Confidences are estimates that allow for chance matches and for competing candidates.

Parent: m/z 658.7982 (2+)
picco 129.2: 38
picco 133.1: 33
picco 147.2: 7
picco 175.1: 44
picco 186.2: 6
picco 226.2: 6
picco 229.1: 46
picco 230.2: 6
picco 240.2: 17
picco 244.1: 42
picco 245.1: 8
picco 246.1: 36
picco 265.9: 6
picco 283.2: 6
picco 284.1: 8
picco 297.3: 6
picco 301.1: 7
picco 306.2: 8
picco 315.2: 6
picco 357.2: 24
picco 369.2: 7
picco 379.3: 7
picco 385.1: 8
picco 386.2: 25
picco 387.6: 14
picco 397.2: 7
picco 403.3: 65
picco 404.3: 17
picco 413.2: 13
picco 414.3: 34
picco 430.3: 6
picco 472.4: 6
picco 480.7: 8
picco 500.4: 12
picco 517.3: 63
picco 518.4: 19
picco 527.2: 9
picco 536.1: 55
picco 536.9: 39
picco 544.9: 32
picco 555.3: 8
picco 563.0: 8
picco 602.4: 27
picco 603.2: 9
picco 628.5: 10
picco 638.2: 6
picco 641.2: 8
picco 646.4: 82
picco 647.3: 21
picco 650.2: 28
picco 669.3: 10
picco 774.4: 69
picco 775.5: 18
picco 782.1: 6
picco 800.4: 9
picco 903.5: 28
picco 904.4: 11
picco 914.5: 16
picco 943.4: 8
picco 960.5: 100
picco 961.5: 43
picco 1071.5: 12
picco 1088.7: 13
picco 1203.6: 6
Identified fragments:
- 175.1: y1
- 244.1: b2
- 246.1: y2
- 386.2: b4
- 914.5: y7-NH3
- 1071.5: b9
- 369.2: b4-NH3
- 379.3: b7^2+
- 297.3: b3-H2O
- 226.2: b2-H2O
- 315.2: b3
Shortlist:
1. KDAAEELS[Phospho]FAR (prob. 99%)
Modified residues: phosphorylation on S8 | Elemental formula: C53H86N15O22P | Theoretical neutral mass: 1315.5809 Da | Backbone bonds with an ion: 6 of 10 | From protein: Glutamine-rich protein 2 (QRICH2, Q9H0J4)

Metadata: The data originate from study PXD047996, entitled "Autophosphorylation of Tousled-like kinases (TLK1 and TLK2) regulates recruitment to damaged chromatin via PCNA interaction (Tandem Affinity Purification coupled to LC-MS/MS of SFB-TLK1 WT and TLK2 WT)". Derived from Homo sapiens. Recorded for this sample: strain: HEK293T; material: cell lysate, soluble fraction; genotype: overexpression of SFB-tagged TLK2 wild type; treatment: bait SFB-TLK2; time: 24 hours after transfection; medium: DMEM with 10% fetal bovine serum; extract: tandem affinity purification (streptavidin, S-protein). The spectra were recorded on Orbitrap Fusion. Low-resolution MS/MS; allow 0.5 m/z on fragment masses.